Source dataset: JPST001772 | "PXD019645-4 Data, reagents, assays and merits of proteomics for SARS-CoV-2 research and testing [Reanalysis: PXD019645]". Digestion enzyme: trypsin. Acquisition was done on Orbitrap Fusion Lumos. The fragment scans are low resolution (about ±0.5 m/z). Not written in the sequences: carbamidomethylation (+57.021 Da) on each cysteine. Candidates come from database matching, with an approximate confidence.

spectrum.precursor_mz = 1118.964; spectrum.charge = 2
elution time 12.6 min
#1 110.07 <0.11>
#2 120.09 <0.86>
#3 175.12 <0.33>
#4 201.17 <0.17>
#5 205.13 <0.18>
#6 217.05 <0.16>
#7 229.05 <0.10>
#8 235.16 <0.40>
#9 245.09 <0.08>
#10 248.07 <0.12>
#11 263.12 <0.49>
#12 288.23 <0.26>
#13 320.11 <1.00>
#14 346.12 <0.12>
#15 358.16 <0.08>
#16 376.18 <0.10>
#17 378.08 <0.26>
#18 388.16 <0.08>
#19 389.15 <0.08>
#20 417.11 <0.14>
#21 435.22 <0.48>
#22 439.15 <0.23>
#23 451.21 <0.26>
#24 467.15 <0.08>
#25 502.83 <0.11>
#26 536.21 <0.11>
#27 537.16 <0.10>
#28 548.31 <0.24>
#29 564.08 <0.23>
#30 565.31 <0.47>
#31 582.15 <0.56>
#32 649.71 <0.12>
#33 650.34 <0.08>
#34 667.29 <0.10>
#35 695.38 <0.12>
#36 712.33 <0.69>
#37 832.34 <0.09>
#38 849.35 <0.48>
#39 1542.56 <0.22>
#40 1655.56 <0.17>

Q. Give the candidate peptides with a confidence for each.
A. FGDFDIEDSDSCHFNYLR
Estimated probability: 99%

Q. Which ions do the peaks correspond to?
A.
| m/z | ion |
|---|---|
| 320.11 | b3 |
| 712.33 | y5 |
| 582.15 | b5 |
| 849.35 | y6 |
| 565.31 | y4 |
| 175.12 | y1 |
| 451.21 | y3 |
| 288.23 | y2 |
| 548.31 | y4-NH3 |
| 439.15 | a4 |
| 564.08 | b5-H2O |
| 1542.56 | y12 |
| 205.13 | b2 |
| 1655.56 | y13 or b14-NH3 |
| 649.71 | y10^2+ |
| 695.38 | b6 or y5-NH3 |
| 110.07 | imm. H |
| 667.29 | a6 |
| 832.34 | y6-NH3 |
| 467.15 | b4 |

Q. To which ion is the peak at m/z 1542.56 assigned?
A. The ion at m/z 1542.56 is y12, corresponding to the last 12 residues (EDSDSCHFNYLR), charge 1+.